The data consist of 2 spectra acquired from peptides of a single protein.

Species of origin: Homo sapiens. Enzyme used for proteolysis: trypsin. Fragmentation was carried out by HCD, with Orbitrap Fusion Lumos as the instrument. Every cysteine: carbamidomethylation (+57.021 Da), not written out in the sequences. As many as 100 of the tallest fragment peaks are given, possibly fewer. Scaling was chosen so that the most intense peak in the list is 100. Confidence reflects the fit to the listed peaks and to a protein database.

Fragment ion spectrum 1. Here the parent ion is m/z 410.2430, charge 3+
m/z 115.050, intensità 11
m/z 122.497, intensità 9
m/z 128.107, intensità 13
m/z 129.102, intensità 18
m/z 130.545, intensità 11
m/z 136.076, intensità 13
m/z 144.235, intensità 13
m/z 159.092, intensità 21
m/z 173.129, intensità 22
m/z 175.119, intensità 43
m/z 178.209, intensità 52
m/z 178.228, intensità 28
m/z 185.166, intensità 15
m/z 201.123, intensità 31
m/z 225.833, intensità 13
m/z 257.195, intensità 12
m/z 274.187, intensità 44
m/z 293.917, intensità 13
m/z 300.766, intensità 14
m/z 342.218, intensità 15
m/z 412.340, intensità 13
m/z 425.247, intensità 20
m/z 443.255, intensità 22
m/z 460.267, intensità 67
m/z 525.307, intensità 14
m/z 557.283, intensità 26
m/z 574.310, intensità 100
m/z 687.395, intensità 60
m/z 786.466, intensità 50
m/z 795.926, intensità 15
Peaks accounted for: 574.310 y4, 460.267 y3, 687.395 y5, 786.466 y6, 274.187 y2, 175.119 y1, 201.123 b2, 557.283 y4-NH3, 173.129 a2, 159.092 Imm-W, 425.247 b3-H2O, 525.307 b4-NH3
Proposed sequence: VTK(+114.04)VLNWVR
Match confidence: secure

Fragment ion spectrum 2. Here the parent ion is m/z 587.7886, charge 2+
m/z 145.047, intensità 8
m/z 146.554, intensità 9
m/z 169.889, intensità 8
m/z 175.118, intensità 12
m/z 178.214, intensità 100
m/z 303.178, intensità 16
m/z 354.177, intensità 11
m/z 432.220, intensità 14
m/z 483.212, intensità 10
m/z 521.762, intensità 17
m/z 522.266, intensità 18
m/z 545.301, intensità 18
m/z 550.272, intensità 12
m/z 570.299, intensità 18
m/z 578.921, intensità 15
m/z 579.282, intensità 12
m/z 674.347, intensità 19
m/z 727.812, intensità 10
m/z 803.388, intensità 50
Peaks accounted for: 803.388 y6, 674.347 y5, 545.301 y4, 303.178 y2, 432.220 y3, 579.282 prec-NH3 2+, 175.118 y1, 354.177 b2-H2O, 483.212 b3-H2O
Proposed sequence: EK(+114.04)EELEQR
Match confidence: secure

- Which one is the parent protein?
  Eukaryotic translation initiation factor 3 subunit A (EIF3A, Q14152).

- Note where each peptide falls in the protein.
  VTKVLNWVR (407-415), EKEELEQR (590-597).

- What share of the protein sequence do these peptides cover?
  The coverage comes to 17 of 1382 residues, or 1%.